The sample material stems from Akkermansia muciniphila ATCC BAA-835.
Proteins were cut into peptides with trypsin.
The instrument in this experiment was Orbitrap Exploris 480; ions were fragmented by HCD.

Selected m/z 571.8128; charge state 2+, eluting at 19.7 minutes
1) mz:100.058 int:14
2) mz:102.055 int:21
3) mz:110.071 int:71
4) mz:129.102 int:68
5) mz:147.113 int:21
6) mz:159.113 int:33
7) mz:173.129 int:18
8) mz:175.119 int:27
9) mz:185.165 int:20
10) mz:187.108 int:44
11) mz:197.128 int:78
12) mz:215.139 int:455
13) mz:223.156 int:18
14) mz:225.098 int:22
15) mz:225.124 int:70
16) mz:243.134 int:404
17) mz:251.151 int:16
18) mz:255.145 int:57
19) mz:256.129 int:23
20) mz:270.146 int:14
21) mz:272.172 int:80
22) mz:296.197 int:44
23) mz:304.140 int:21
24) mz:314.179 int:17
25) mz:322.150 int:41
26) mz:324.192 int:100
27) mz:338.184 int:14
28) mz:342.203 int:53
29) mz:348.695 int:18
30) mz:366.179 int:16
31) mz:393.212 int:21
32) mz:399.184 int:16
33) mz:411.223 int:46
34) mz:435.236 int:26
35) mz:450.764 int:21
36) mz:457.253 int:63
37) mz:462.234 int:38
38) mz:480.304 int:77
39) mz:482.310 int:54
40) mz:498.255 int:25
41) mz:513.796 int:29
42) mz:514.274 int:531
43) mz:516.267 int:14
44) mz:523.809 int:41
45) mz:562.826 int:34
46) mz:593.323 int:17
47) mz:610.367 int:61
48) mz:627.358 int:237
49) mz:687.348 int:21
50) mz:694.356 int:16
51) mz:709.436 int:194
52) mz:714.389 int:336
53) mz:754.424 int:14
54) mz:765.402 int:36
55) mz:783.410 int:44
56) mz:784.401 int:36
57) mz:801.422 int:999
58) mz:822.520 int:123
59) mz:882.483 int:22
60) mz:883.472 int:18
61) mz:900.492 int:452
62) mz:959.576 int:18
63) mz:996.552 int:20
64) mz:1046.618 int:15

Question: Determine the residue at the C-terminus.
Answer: It is arginine (R).

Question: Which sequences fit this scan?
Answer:
* ELVSSIGNAPR, 0.99

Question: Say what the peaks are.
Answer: 175.119 y1, 272.172 y2, 457.253 y4, 514.274 y5, 627.358 y6, 314.179 y6 2+, 714.389 y7, 801.422 y8, 900.492 y9, 243.134 b2, 342.203 b3, 516.267 b5, 255.145 y2-NH3, 348.695 y7-H2O 2+, 783.410 y8-H2O, 784.401 y8-NH3, 882.483 y9-H2O, 996.552 y10-NH3, 225.124 b2-H2O, 324.192 b3-H2O, 411.223 b4-H2O, 498.255 b5-H2O, 102.055 a1, 215.139 a2, 159.113 int VS-CO, 187.108 int VS

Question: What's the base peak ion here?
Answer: Assignment for m/z 801.422: y8, i.e. the last 8 residues (SSIGNAPR), charge 1+.